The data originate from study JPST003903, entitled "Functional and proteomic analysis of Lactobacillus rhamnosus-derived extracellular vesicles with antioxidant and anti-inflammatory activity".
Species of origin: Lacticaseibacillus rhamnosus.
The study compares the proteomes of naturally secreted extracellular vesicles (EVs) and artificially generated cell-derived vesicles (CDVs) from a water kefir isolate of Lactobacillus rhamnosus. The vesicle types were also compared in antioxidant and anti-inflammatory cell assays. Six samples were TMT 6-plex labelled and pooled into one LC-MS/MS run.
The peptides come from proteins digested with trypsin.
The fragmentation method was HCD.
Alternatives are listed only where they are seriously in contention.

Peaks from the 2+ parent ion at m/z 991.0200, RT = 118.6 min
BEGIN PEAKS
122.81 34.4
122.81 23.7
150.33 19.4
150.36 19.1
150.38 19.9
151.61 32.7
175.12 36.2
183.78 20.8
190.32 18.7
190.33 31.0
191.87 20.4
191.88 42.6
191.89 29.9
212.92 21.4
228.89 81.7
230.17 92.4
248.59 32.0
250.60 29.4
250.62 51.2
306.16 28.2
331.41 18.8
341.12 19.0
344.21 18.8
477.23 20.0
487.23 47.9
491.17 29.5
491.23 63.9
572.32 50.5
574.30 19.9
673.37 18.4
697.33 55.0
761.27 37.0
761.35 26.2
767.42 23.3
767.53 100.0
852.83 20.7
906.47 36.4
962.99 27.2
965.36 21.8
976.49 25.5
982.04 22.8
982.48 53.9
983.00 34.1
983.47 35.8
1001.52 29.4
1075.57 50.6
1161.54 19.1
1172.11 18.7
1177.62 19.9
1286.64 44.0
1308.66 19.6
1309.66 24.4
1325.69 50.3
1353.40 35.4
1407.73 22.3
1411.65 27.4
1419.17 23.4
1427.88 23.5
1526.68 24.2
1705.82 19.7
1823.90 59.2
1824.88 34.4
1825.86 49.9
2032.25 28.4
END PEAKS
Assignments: 175.12 is y1, 230.17 is intact tag, 574.30 is b3, 673.37 is b4, 906.47 is y8, 976.49 is b7, 1075.57 is b8, 1177.62 is y11, 1308.66 is y12, 1309.66 is y12+i, 1407.73 is y13
Rank 1: [+229.1629]-TENVMTAVPLAYEASR 90%
Modified residues: a TMT 6/10/11-plex tag on the N-terminus | Calculated mass: 1980.0189 Da | Share of listed intensity explained: 17% | Residues whose order the peaks leave open: T1-N3, T6-A7, P9-S15